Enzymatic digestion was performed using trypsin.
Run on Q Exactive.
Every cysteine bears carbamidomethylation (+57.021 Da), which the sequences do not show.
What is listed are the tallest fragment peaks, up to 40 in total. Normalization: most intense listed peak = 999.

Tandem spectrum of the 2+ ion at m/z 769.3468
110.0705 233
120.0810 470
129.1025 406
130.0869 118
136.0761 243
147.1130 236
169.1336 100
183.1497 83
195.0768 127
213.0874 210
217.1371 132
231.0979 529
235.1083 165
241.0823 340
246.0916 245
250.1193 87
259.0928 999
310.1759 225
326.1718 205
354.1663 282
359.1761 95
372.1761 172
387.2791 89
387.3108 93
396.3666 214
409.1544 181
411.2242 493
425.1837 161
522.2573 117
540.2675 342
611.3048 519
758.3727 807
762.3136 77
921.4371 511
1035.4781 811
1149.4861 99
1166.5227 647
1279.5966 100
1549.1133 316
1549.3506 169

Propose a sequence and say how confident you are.
EEIMNYFAETYK [near certain, 99%]

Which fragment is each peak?
immonium F 120.0810
y1-18 129.1025
y1-17 130.0869
immonium Y 136.0761
y1 147.1130
a2 231.0979
b2-18 241.0823
int(MN) 246.0916
b2 259.0928
y2 310.1759
b3-18 354.1663
int(IMN) 359.1761
b3 372.1761
int(MNY) 409.1544
y3 411.2242
int(NYF) 425.1837
y4-18 522.2573
y4 540.2675
y5 611.3048
y6 758.3727
b6-18 762.3136
y7 921.4371
y8 1035.4781
y9-17 1149.4861
y9 1166.5227
y10 1279.5966

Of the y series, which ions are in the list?
y1, y2, y3, y4, y5, y6, y7, y8, y9 and y10.

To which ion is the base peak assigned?
m/z 259.0928 is b2: the first 2 residues (EE), charge 1+.

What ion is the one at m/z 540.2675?
The signal at m/z 540.2675 corresponds to y4, namely the last 4 residues (ETYK), charge 1+.

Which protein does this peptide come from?
tRNA-specific 2-thiouridylase MnmA (mnmA, A0A0B7GUC3, Treponema phagedenis), residues 74 to 85.